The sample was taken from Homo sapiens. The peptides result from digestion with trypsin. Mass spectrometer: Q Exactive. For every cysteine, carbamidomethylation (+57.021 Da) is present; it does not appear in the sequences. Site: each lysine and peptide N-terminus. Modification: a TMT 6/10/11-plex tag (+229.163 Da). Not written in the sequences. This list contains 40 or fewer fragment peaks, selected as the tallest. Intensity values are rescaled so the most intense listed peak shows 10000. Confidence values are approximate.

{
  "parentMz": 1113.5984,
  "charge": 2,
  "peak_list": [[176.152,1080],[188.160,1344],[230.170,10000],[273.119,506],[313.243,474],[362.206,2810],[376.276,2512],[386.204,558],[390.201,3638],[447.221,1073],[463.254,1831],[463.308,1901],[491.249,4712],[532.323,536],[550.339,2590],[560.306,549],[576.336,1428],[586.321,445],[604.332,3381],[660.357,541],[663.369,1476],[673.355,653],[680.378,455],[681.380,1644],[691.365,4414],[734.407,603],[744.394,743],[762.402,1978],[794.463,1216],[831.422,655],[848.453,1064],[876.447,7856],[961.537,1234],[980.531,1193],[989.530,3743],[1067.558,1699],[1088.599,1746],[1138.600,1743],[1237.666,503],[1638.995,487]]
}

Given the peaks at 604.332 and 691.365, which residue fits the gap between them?
The observed gap, 87.033, agrees with the residue mass of serine (S), 87.032.

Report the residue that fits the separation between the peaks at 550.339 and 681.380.
Observed difference: 131.041. Matching residue: methionine (M). Residue mass: 131.040.

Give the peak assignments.
y1 +K: 376.276
y2 +S: 463.308
y3 +S: 550.339
y4 +M: 681.380
y5 +L: 794.463
y7 +GE: 980.531
y8 +S: 1067.558
y9 +A: 1138.600
y10 +V: 1237.666
b1 +C: 390.201
b2 +T: 491.249
b3 +L: 604.332
b4 +S: 691.365
b5 +A: 762.402
b6 +N: 876.447
b7 +L: 989.530
b8 +V: 1088.599
y4-H2O: 663.369
b3-H2O: 586.321
b4-H2O: 673.355
b5-H2O: 744.394
a1: 362.206
a2: 463.254
a3: 576.336
a5: 734.407
a6: 848.453
a7: 961.537
SAN internal: 273.119
LSAN internal: 386.204
tag ion: 230.170

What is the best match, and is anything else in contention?
CTLSANLVASGELMSSK
Chance of being right: 99%
Close rivals: -

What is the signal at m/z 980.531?
The annotation at m/z 980.531 is y7, which stands for the last 7 residues (GELMSSK), charge 1+.

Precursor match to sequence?
theoretical_mz=1113.5973; error=+0.9 ppm.

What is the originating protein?
U5 small nuclear ribonucleoprotein 200 kDa helicase (SNRNP200, O75643), residues 238 to 254.

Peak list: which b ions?
b1, b2, b3, b4, b5, b6, b7 and b8.